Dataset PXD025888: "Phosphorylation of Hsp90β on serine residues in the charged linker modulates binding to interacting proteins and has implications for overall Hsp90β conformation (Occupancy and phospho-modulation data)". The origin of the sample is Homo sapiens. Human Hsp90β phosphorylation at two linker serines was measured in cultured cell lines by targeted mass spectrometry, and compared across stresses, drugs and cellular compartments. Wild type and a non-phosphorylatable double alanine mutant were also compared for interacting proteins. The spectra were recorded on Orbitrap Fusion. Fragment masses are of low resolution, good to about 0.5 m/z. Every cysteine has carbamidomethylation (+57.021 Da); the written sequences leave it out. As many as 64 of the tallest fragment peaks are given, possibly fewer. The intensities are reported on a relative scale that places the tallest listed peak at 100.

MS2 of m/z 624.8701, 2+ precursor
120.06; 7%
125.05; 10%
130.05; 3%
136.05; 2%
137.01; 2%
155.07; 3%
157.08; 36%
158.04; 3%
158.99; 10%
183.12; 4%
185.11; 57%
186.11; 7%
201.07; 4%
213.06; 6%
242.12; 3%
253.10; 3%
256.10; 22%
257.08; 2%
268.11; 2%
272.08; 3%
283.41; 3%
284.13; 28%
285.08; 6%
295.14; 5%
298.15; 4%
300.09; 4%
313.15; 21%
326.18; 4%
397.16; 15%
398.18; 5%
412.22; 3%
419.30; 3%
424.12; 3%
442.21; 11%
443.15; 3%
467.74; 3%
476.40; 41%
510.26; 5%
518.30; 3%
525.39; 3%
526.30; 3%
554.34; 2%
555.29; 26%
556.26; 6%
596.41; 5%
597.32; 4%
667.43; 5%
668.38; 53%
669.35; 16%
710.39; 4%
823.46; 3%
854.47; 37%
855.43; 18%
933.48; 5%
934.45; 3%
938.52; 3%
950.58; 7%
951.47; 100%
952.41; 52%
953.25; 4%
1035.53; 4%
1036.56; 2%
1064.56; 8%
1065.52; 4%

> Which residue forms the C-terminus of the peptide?
R, that is, arginine.

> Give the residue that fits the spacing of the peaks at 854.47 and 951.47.
The match is proline (P): gap 97.00, residue mass 97.05.

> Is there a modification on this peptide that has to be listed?
Yes, list a heavy SILAC label on R10.

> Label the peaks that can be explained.
  313.15 y(2) +QR[+10.0083]
  442.21 y(3) +E
  555.29 y(4) +L
  668.38 y(5) +L
  854.47 y(6) +W
  951.47 y(7) +P
  476.40 y(7)++
  298.15 b(3) +ALL
  295.14 y(2)-H2O
  424.12 y(3)-H2O
  933.48 y(7)-H2O
  157.08 a(2)
  185.11 y(1) or b(2)
  158.99 imm W
  443.15 y(3) iso1
  556.26 y(4) iso1
  669.35 y(5) iso1
  855.43 y(6) iso1
  952.41 y(7) iso1

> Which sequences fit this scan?
ALLPWLLEQR[+10.0083]
Est. probability: 99%